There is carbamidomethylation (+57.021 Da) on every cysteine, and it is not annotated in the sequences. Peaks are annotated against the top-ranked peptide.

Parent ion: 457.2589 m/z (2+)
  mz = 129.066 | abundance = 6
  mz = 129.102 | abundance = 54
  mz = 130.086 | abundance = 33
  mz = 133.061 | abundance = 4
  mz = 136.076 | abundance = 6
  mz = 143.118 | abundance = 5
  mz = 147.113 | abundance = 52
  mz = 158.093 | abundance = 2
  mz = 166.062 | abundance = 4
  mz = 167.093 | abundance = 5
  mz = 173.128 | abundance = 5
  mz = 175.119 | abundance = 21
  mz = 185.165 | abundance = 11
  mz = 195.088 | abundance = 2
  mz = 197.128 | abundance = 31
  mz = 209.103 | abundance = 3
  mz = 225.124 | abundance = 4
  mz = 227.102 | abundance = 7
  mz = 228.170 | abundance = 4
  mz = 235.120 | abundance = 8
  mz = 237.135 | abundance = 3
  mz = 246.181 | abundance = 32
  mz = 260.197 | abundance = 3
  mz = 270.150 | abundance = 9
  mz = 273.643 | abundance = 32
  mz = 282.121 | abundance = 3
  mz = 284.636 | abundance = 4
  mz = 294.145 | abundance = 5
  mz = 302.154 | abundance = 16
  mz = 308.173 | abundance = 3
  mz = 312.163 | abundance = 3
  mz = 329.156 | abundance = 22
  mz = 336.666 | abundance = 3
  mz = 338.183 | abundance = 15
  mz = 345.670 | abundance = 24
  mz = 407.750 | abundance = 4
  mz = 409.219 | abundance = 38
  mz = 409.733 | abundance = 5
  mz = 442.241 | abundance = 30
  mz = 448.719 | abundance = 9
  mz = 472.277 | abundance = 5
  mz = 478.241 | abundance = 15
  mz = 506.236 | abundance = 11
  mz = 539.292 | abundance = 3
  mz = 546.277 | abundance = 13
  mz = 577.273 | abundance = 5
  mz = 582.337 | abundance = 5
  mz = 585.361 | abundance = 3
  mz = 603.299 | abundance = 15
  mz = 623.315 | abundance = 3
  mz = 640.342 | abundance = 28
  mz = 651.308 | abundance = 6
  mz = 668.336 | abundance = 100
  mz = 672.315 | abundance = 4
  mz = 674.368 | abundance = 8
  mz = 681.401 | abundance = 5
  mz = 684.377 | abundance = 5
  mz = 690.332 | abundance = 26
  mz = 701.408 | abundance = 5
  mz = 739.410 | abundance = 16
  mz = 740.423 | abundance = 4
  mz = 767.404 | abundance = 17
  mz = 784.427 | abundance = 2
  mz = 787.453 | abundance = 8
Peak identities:
- y1 +K, 147.113
- y2 +V, 246.181
- y4 +PE, 472.277
- y5 +I, 585.361
- b3 +RGD, 329.156
- b4 +I, 442.241
- b5 +P, 539.292
- b5++, 270.150
- b6 +E, 668.336
- b7 +V, 767.404
- y1-H2O, 129.102
- y1-NH3, 130.086
- y2-H2O, 228.170
- b6-NH3, 651.308
- a6, 640.342
- a7, 739.410
Possible peptides:
  RGDIPEVK 0.99
Mods: none; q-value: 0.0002; Precursor neutral mass: 912.503 Da

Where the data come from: Conditions of this sample: organism: Metallosphaera javensis; material: whole cells; treatment: none (host monoculture). The digest was prepared with trypsin. For these measurements the instrument was Orbitrap Exploris 480 and fragmentation was done by HCD.